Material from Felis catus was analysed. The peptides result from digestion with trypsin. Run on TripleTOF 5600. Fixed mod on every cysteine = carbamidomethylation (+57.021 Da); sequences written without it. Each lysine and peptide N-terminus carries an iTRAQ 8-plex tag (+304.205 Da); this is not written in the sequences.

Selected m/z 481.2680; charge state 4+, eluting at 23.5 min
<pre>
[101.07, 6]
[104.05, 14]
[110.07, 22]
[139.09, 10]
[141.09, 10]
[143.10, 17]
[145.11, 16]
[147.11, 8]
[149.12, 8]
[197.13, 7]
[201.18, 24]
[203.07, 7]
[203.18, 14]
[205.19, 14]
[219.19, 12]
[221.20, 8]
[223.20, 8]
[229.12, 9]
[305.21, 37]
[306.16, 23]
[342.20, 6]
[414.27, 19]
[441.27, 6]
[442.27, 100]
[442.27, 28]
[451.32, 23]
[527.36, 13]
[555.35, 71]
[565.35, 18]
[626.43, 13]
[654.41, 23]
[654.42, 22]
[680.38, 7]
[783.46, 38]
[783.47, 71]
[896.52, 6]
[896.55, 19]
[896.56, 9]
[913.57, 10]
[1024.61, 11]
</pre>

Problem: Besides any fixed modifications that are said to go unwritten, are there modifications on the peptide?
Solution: No, none.

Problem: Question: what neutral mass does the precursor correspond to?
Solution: Take the m/z, subtract 1.00728, multiply what remains by 4, and you get 1921.043 Da.

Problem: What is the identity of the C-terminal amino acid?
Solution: Lysine [K].

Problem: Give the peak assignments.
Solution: y1 (451.32), b1 (442.27), b2 (555.35), b3 (654.42), b4 (783.47), b5 (896.55), b6 (1024.61), a1 (414.27), a2 (527.36), a3 (626.43), SD internal (203.07), VE internal (229.12), LVE internal (342.20), M immonium (104.05), H immonium (110.07), tag ion (305.21)

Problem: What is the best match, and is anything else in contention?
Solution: HLVELQMSDNK
Posterior probability: 99%

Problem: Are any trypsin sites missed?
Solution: No site was missed.

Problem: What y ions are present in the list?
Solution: y1.